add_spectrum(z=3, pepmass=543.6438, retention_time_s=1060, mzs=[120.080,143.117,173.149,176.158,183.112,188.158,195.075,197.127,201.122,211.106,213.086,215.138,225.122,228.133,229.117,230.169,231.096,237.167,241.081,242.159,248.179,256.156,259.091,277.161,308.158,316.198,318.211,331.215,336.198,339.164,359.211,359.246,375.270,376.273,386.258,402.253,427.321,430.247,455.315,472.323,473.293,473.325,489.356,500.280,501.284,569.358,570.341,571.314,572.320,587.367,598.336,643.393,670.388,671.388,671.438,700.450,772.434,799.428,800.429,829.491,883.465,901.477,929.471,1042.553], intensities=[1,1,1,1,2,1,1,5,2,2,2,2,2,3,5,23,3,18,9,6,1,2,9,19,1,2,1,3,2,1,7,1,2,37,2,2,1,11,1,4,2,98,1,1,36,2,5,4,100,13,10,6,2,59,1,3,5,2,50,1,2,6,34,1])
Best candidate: [TMT6plex]-EAAAVEELNPK[TMT6plex]
Probability: 0.99
PTMs: a TMT 6/10/11-plex tag on the N-terminus and a TMT 6/10/11-plex tag on K11
Theoretical neutral mass: 1627.9187 Da
Mass error: -5.6 ppm
Bonds covered: 10 of 10
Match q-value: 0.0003
Precursor neutral mass: 1627.910 Da
Peak identities:
376.27	y1+
473.33	y2+
237.17	y2++
587.37	y3+
700.45	y4+
829.49	y5+
359.21	b1+
430.25	b2+
501.28	b3+
572.32	b4+
671.39	b5+
800.43	b6+
929.47	b7+
1042.55	b8+
359.25	y1-NH3+
455.32	y2-H2O+
569.36	y3-H2O+
570.34	y3-NH3+
331.22	a1+
402.25	a2+
473.29	a3+
643.39	a5+
772.43	a6+
901.48	a7+
201.12	int VE-CO
211.11	int VE-H2O
228.13	int LN
229.12	int VE
231.10	int EE-CO
241.08	int EE-H2O
259.09	int EE
230.17	whole tag

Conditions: Proteolysis: trypsin. The fragmentation method was HCD.